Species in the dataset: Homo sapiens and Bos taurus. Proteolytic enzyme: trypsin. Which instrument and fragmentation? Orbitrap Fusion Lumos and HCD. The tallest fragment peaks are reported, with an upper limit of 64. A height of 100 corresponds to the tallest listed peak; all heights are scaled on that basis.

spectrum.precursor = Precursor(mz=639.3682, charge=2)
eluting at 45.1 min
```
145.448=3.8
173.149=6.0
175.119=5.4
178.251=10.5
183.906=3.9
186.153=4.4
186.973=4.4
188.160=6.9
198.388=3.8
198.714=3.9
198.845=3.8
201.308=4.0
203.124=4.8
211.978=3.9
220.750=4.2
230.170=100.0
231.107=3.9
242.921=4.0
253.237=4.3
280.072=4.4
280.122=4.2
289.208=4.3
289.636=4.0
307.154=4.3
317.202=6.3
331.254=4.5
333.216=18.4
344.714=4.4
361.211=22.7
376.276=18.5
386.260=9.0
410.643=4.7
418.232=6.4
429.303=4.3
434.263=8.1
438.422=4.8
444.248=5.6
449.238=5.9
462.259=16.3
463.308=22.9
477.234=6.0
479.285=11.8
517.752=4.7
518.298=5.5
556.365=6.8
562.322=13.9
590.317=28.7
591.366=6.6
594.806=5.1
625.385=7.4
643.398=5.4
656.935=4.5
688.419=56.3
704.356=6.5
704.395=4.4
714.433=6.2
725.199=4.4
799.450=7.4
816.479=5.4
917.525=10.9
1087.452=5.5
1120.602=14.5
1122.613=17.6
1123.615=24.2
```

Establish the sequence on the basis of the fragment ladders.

Neutral mass 1276.722 Da (precursor m/z 639.3682, 2+).

y series (read from the C-terminus; start 19.018, water plus a proton):
y1 376.276: +357.258 = K(+229.16)
y2 463.308: +87.032 = S
y3 591.366: +128.058 = Q
y4 688.419: +97.053 = P
y5 816.479: +128.060 = Q
y6 917.525: +101.046 = T
What is left from the last y ion to MH+: 360.20 = M with the terminal +229.16

We read the b series from the N-terminus, starting from a proton (1.007):
b1 361.211: +360.204 = M with the terminal +229.16
b2 462.259: +101.048 = T
b3 590.317: +128.058 = Q

The match is (tmt)-MTQPQSK(tmt) (calculated mass 1276.722 Da).

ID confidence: near certain
Peak identities: {"y1 +K(tmt)": 376.28, "y2 +S": 463.31, "y3 +Q": 591.37, "y4 +P": 688.42, "y4(2+)": 344.71, "y5 +Q": 816.48, "y6 +T": 917.53, "b1 +(tmt)-M": 361.21, "b2 +T": 462.26, "b3 +Q": 590.32, "y5-NH3": 799.45, "b2-H2O": 444.25, "a1": 333.22, "a2": 434.26, "a3": 562.32, "intact tag": 230.17}